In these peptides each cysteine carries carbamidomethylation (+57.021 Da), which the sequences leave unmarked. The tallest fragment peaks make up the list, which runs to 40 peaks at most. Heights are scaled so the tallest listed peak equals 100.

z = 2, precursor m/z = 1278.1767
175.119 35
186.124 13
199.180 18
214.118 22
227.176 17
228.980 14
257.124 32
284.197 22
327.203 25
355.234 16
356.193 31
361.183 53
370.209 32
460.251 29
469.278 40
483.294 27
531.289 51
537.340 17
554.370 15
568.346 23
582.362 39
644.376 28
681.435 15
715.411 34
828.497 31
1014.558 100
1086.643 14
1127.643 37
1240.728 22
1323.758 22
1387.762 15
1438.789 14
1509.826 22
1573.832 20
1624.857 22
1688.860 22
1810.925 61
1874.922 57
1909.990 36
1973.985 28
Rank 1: ILGAQVVGEDADM[Oxidation]LIGELALAVGER
Match probability: 0.99
Mods: oxidation on M13
Molecular formula: C110H187N29O38S
Precursor error: +3.0 ppm
Explained intensity: 88%
Bonds covered: 19 of 24
Order taken from the database: G8-E9, A11-D12, G16-E17, G23-E24
What each peak is:
175.119 35 y1
186.124 13 ?
199.180 18 a2
214.118 22 ?
227.176 17 b2
228.980 14 ?
257.124 32 internal-GAQ
284.197 22 b3
327.203 25 internal-QVV
355.234 16 b4
356.193 31 internal-GAQV
361.183 53 y3
370.209 32 internal-LGAQ
460.251 29 y4
469.278 40 ?
483.294 27 b5
531.289 51 y5
537.340 17 ?
554.370 15 a6
568.346 23 ?
582.362 39 b6
644.376 28 y6
681.435 15 b7
715.411 34 y7
828.497 31 y8
1014.558 100 y10
1086.643 14 ?
1127.643 37 y11
1240.728 22 y12
1323.758 22 y13-64
1387.762 15 y13
1438.789 14 y14-64
1509.826 22 y15-64
1573.832 20 y15
1624.857 22 y16-64
1688.860 22 y16
1810.925 61 y18-64
1874.922 57 y18
1909.990 36 y19-64
1973.985 28 y19

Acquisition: The sample: organism: Metallosphaera javensis; material: whole cells; treatment: none (host monoculture). Protease: trypsin. Measured on Orbitrap Exploris 480 (HCD).